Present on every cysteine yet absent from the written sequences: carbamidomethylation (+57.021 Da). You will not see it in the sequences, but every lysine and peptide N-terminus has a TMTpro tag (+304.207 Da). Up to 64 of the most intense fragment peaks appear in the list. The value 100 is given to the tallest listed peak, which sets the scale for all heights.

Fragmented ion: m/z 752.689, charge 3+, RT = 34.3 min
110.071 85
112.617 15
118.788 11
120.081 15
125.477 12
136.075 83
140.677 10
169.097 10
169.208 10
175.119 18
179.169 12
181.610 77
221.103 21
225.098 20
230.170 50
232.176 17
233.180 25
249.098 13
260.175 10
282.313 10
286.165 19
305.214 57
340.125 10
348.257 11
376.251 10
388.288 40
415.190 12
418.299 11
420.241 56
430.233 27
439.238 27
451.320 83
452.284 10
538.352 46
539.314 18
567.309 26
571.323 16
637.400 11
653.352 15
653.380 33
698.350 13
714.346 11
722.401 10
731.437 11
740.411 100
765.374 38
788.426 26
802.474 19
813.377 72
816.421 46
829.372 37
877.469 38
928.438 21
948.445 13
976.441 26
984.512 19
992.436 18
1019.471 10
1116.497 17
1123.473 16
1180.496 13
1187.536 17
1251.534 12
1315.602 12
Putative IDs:
1) DFM(ox)DYMGAQHSDSK | 0.75
2) DFMDYM(ox)GAQHSDSK | 0.25
Measured neutral mass: 2255.045 Da
Explained peaks (first sequence): [(110.071, "H immonium"), (120.081, "F immonium"), (136.075, "Y immonium"), (225.098, "HS internal"), (305.214, "intact tag"), (340.125, "HSD internal"), (420.241, "b1"), (430.233, "y5-18^2"), (439.238, "y5^2"), (451.320, "y1"), (538.352, "y2"), (539.314, "a2"), (567.309, "b2"), (653.380, "y3"), (714.346, "b3"), (722.401, "y4-18"), (740.411, "y4"), (765.374, "b4-64"), (829.372, "b4"), (877.469, "y5"), (928.438, "b5-64"), (992.436, "b5"), (1116.497, "b7-64"), (1123.473, "b6"), (1180.496, "b7"), (1187.536, "b8-64"), (1251.534, "b8"), (1315.602, "b9-64")]

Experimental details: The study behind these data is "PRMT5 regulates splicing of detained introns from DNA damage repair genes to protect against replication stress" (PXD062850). The sample comes from Homo sapiens. Recorded for this sample: material: Merkel cell carcinoma cells. Digest: trypsin. Instrument: Orbitrap Eclipse, HCD.